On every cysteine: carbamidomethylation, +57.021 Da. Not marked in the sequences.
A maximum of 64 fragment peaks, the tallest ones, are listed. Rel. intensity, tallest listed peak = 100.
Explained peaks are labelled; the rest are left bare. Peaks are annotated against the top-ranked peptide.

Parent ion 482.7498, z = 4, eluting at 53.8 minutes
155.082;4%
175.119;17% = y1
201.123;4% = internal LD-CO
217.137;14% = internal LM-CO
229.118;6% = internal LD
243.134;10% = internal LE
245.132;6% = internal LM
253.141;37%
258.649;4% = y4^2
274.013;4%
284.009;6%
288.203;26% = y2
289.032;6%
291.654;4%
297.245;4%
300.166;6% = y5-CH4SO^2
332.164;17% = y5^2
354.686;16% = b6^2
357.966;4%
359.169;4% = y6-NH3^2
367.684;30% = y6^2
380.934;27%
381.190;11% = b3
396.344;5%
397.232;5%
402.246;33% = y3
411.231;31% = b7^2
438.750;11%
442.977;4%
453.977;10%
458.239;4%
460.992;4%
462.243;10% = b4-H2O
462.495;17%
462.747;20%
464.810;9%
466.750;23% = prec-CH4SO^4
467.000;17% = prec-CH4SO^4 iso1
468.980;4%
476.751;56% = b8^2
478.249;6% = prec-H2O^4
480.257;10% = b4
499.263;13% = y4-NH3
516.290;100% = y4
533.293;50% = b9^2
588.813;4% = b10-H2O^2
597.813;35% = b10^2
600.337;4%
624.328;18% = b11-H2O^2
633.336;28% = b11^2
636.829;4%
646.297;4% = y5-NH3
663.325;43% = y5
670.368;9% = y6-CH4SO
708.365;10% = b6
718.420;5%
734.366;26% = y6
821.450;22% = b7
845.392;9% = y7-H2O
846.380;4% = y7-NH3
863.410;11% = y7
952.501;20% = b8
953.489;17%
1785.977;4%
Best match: KDHVLDLMLEAM[+15.9949]NNLR (prob. 99%)
Chemical formula: C81H138N24O26S2
Source protein: Polypeptide N-acetylgalactosaminyltransferase 6 (GALNT6, Q8NCL4)
Location: 50-65
Order taken from the database: K1-H3, L5-D6

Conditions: This sample is of Homo sapiens origin. For digestion, trypsin was used. Acquired with HCD fragmentation.